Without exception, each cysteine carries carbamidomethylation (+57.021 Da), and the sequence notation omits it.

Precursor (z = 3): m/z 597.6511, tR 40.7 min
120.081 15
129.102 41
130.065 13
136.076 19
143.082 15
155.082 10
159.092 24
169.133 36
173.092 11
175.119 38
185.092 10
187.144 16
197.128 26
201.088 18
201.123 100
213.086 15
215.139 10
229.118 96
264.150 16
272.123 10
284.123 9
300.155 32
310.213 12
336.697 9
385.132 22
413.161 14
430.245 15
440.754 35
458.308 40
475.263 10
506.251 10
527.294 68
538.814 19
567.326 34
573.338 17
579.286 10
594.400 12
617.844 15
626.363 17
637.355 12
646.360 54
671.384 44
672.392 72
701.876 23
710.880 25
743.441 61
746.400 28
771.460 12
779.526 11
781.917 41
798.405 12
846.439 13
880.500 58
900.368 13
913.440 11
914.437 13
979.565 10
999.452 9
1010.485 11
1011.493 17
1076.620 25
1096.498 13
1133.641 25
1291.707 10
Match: VEAAEGTGPVHAVDVALR, 99%
Modifications: none
Chemical formula: C77H127N23O26
Bonds covered: 14 of 17
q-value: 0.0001
Precursor neutral mass: 1789.931 Da
Peak assignments: 175.119 = y1, 458.308 = y4, 573.338 = y5, 743.441 = y7, 880.500 = y8, 440.754 = y8^2, 979.565 = y9, 1076.620 = y10, 538.814 = y10^2, 1133.641 = y11, 567.326 = y11^2, 617.844 = y12^2, 1291.707 = y13, 646.360 = y13^2, 710.880 = y14^2, 746.400 = y15^2, 781.917 = y16^2, 846.439 = y17^2, 229.118 = b2, 300.155 = b3, 637.355 = y13-18^2, 701.876 = y14-18^2, 201.123 = a2, 143.082 = int(AA), 155.082 = int(GP), 169.133 = int(PV-28), 173.092 = int(EA-28), 197.128 = int(PV), 201.088 = int(EA), 272.123 = int(EAA)
Likely also present: GVKPVLLAPDGDVPPGTR, charge 3, m/z 596.67; its peaks: 527.294 = y5, 594.400 = b6, 626.363 = y6, 798.405 = y8, 913.440 = y9, 1010.485 = y10

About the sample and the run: Sample conditions: organism: Metallosphaera javensis; material: whole cells; treatment: none (host monoculture). Cleaved with trypsin. For these measurements the instrument was Orbitrap Exploris 480 and fragmentation was done by HCD.